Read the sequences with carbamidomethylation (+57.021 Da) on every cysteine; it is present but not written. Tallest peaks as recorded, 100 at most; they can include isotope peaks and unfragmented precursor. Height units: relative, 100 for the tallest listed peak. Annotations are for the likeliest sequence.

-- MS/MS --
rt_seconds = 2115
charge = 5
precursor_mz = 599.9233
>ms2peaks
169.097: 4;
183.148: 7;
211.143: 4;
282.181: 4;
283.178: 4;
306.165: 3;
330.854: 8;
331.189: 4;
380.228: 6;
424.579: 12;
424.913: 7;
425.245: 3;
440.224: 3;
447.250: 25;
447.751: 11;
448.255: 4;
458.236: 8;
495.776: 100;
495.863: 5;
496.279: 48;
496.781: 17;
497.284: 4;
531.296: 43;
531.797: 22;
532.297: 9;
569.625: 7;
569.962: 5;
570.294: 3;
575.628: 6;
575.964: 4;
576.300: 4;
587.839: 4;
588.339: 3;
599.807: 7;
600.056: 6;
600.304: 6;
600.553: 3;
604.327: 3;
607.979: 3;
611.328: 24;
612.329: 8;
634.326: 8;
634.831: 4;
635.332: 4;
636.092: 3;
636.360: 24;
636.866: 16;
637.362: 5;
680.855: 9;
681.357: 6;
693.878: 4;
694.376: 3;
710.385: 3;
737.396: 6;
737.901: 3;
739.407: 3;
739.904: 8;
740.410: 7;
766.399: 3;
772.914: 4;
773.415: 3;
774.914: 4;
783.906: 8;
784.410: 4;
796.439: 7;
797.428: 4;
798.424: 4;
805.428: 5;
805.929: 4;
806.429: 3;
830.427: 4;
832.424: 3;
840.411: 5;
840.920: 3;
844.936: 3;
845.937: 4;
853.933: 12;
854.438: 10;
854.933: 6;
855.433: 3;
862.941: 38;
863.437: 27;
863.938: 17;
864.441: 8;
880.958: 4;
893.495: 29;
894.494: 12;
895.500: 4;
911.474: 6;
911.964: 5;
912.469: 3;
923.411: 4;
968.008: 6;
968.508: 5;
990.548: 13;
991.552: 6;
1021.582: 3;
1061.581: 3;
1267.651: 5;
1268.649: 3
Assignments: 611.328 y(5), 306.165 y(5)(2+), 739.407 y(6), 796.439 y(7), 893.495 y(8), 447.250 y(8)(2+), 990.548 y(9), 495.776 y(9)(2+), 330.854 y(9)(3+), 1061.581 y(10), 531.296 y(10)(2+), 587.839 y(11)(2+), 636.360 y(12)(2+), 424.579 y(12)(3+), 693.878 y(13)(2+), 458.236 b(4), 604.327 b(11)(2+), 739.904 b(14)(2+), 805.428 b(15)(2+), 862.941 b(16)(2+), 575.628 b(16)(3+), 911.474 b(17)(2+), 607.979 b(17)(3+), 968.008 b(18)(2+), 440.224 b(4)-H2O, 853.933 b(16)-H2O(2+), 169.097 internal AP, 183.148 internal PI-CO, 211.143 internal PI, 282.181 internal PIA, 283.178 internal PGK, 380.228 internal PPGK, 331.189 y(9)(3+) 13C, 424.913 y(12)(3+) 13C, 425.245 y(12)(3+) 13C2, 447.751 y(8)(2+) 13C, 448.255 y(8)(2+) 13C2, 496.279 y(9)(2+) 13C, 496.781 y(9)(2+) 13C2, 497.284 y(9)(2+) 13C3, 531.797 y(10)(2+) 13C, 532.297 y(10)(2+) 13C2, 575.964 b(16)(3+) 13C, 576.300 b(16)(3+) 13C2, 588.339 y(11)(2+) 13C, 612.329 y(5) 13C, 636.866 y(12)(2+) 13C, 637.362 y(12)(2+) 13C2, 694.376 y(13)(2+) 13C, 740.410 b(14)(2+) 13C, 805.929 b(15)(2+) 13C, 806.429 b(15)(2+) 13C2, 854.438 b(16)-H2O(2+) 13C, 854.933 b(16)-H2O(2+) 13C2, 855.433 b(16)-H2O(2+) 13C3, 863.437 b(16)(2+) 13C, 863.938 b(16)(2+) 13C2, 864.441 b(16)(2+) 13C3, 894.494 y(8) 13C, 895.500 y(8) 13C2, 968.508 b(18)(2+) 13C, 991.552 y(9) 13C
ID: GTGK[GG]PSRPSKPTVAMDPIAPPGKPQNPR
Estimated confidence: probable
Alternatives: GTGKPSRPSK[GG]PTVAMDPIAPPGKPQNPR (unlikely)
Positional isomers that this scan does not fully resolve.
Mods: a diglycine remnant of ubiquitin on K4 | Mass error: -0.7 ppm | Explained intensity: 81% | Source protein: Titin (Ttn, A2ASS6) | Protein's organism: Mus musculus | Observed mass: 2994.580 Da | Stretches of unproven order: G1-K4, P5-P11, T12-A14, P24-R28

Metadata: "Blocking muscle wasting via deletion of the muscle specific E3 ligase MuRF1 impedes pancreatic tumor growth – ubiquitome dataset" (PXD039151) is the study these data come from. The sample comes from Mus musculus. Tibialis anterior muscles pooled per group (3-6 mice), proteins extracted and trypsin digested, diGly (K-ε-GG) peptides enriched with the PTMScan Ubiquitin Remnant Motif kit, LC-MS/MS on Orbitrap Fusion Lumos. Experimental condition: material: tibialis anterior muscle (pooled); extract: diGly (K-ε-GG) ubiquitin remnant peptide enrichment. The protease here was trypsin. Fragment spectra were generated by HCD and measured on Orbitrap Fusion Lumos.